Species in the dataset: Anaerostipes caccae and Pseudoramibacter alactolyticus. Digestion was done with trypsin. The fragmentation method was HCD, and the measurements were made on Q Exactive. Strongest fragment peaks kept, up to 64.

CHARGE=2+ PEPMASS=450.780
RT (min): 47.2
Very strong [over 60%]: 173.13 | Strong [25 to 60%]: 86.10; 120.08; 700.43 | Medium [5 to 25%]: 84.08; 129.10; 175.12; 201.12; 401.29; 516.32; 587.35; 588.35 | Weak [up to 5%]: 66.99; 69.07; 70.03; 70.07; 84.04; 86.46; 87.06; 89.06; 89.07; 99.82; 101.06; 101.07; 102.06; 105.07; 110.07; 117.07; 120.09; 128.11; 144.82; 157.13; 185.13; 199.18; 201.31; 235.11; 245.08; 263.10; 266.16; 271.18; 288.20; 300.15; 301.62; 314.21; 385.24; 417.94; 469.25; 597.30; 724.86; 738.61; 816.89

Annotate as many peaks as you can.
175.12 is y1 +R; 288.20 is y2 +I; 516.32 is y4 +EV; 587.35 is y5 +A; 700.43 is y6 +L; 201.12 is b2 +VT; 314.21 is b3 +L; 385.24 is b4 +A; 271.18 is y2-NH3; 173.13 is a2; 157.13 is int(LA-CO); 185.13 is int(LA); 300.15 is int(AEV); 84.04 is immonium E-H2O; 86.10 is immonium L/I; 102.06 is immonium E

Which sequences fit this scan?
VTLAEVIR
Probability correct: 98%

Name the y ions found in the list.
y1, y2, y4, y5 and y6.

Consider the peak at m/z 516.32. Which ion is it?
The ion y4 gives the peak at m/z 516.32; it corresponds to the last 4 residues (EVIR), charge 1+.

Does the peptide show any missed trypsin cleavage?
No site was missed.